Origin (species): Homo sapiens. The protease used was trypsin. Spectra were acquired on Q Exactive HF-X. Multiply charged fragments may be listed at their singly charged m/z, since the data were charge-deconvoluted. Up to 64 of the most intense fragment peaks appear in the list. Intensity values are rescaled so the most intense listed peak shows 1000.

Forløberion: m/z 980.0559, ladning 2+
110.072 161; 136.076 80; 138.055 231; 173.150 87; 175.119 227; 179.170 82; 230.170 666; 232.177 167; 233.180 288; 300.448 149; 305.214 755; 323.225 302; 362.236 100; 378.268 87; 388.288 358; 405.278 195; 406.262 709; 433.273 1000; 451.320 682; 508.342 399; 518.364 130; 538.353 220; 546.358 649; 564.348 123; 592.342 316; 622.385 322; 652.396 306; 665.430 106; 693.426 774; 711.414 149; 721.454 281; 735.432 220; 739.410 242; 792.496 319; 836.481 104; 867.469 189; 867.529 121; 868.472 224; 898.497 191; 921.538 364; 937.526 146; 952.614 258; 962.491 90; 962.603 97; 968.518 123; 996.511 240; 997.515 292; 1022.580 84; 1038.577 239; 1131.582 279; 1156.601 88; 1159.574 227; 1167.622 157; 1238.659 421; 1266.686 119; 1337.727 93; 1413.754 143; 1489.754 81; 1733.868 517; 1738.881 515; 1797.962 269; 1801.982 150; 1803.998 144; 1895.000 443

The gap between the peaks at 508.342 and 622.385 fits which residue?
Gap of 114.043 observed, consistent with residue mass 114.043 for asparagine (N).

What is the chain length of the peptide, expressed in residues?
The peptide is 12 residues long.

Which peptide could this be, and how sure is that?
#1 [+304.2071]-QLFVETTDVNGK[+304.2071] (0.99)

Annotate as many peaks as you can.
433.273 → b(1)
693.426 → b(3)
305.214 → tag ion
451.320 → y(1)
546.358 → b(2)
1238.659 → b(8)
508.342 → y(2)
921.538 → b(5)
622.385 → y(3)
792.496 → b(4)
721.454 → y(4)
1038.577 → y(7)
405.278 → a(1)
1167.622 → y(8)
937.526 → y(6)
1413.754 → y(10)
518.364 → a(2)
1266.686 → y(9)
665.430 → a(3)
836.481 → y(5)
1337.727 → b(9)
1022.580 → b(6)